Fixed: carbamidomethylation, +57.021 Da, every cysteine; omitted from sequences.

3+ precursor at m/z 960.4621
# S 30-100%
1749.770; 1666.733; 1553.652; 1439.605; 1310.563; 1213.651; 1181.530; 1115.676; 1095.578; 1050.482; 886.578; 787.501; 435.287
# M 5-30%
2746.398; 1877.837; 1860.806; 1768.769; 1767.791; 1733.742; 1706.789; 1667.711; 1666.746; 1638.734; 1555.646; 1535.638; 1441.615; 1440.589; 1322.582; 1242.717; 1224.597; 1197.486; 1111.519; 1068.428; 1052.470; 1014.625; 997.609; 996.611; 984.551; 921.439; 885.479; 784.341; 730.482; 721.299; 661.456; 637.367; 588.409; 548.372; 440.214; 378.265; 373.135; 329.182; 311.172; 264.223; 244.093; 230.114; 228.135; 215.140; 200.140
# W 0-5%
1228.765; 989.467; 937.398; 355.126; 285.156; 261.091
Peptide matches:
#1 ITNDAR[+6.0201]EDEMEENLTQVGS[+79.9663]ILGNLK[+4.0251], 99%
Chemical formula: C109[13C]6H190[2H]4N33O48PS; Monoisotopic mass: 2878.3665 Da; Precursor error: -0.7 ppm; Backbone bonds with an ion: 17 of 24; Protein match: Synaptosomal-associated protein 23 (SNAP23, O00161); Protein positions: 143-167; Species: Homo sapiens
Peak labels:
787.50,y8-H3PO4+
1553.65,b13+
1310.56,b11+
1115.68,y11-H3PO4+
1439.61,b12+
1181.53,b10+
1666.73,b14+
435.29,y4+
1749.77,b15-H2O+
1050.48,b9+
1095.58,y10-NH3+
1213.65,y11+
548.37,y5+
1767.79,b15+
984.55,y9+
885.48,y8+
921.44,b8+
215.14,b2+
1877.84,b16-H2O+
1638.73,a14+
1535.64,b13-H2O+
1014.63,y10-H3PO4+
264.22,y2+
230.11,int(TQ)
661.46,y6+
228.14,int(NL)
200.14,int(NL-CO)
730.48,y7-H3PO4+
373.14,int(EEN)
378.27,y3+
311.17,b3-H2O+
329.18,b3+
244.09,int(EN)
261.09,int(EM)
355.13,int(EEN-H2O)
285.16,int(QVG)
1228.77,y12-H3PO4+

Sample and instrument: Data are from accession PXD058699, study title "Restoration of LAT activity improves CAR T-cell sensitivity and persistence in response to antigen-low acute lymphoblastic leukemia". Taxonomy: Homo sapiens. Digested with trypsin. Note that the instrument was Q Exactive HF-X. The peak lists were processed by MaxQuant, which moves fragments of known charge to their 1+ m/z.